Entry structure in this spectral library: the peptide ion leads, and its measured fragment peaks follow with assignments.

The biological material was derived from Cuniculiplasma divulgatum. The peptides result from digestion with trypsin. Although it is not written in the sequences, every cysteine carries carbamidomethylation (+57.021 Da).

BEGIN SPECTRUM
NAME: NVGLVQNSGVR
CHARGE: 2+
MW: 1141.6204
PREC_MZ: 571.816
m/z,Rel. Int.,Annotation
137.0766,42,
143.1146,92,
186.1207,250,a2
265.1143,60,
288.2021,117,
293.1138,76,
353.2260,46,
354.2127,75,
372.2442,262,
384.2221,72,b4
460.2688,47,
471.1963,215,
501.0113,50,
511.7296,173,
527.1976,53,
532.2856,109,y5
535.7405,53,
541.7938,70,
550.2748,49,
558.7750,357,
559.7859,100,
562.2691,353,
566.2642,46,
588.8021,255,
589.2950,170,
592.7821,78,
598.2021,43,
613.9434,198,
617.7734,77,
622.2435,48,
628.7747,66,
634.2504,44,
642.2575,69,
660.3426,230,y6
682.2610,47,
718.3235,60,
722.2872,41,
725.3452,41,
740.3270,63,
760.4147,79,
783.3820,52,
788.4561,100,
805.3574,296,
822.3378,137,
851.1533,43,
855.3687,53,
872.4933,77,y8
905.3842,55,
917.5156,47,
929.5161,787,y9
931.5302,91,
957.4103,40,
989.6080,42,
991.4688,53,
992.0820,53,
1040.1063,51,
1044.7467,41,
1057.3363,79,
1059.4865,43,
1065.3455,41,
1098.1263,44,
1099.2253,53,
1111.6882,51,
1142.6244,1000,p
END SPECTRUM
Probability correct: 99%